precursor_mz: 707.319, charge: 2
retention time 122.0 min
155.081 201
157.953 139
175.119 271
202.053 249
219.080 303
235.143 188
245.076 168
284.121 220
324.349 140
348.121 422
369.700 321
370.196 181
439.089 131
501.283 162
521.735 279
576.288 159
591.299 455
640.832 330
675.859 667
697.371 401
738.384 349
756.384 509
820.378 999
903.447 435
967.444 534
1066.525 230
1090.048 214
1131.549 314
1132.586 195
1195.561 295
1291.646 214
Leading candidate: AM(ox)EVFPM(ox)WAGSR
Conf.: near certain
Calculated monoisotopic mass: 1412.6217 Da
Explained intensity: 43%
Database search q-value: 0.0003
Protein: Ferredoxin oxidoreductase alpha subunit (forA1, O67254)
Location: 116-127
Protein's organism: Aquifex aeolicus
Precursor neutral mass: 1412.623 Da
Stretches of unproven order: A1-M2, P6-M7, W8-S11
Fragment assignments: 155.081: b2-CH4SO | 175.119: y1 | 219.080: b2 | 348.121: b3 | 576.288: y5 | 756.384: y7-CH4SO | 820.378: y7 | 903.447: y8-CH4SO | 967.444: y8 | 1195.561: y10

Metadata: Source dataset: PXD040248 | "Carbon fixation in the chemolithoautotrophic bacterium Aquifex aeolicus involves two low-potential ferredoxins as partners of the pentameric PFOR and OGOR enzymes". Species of origin: Aquifex aeolicus. Digestion: trypsin. The instrument was Q Exactive, and the fragmentation method was HCD.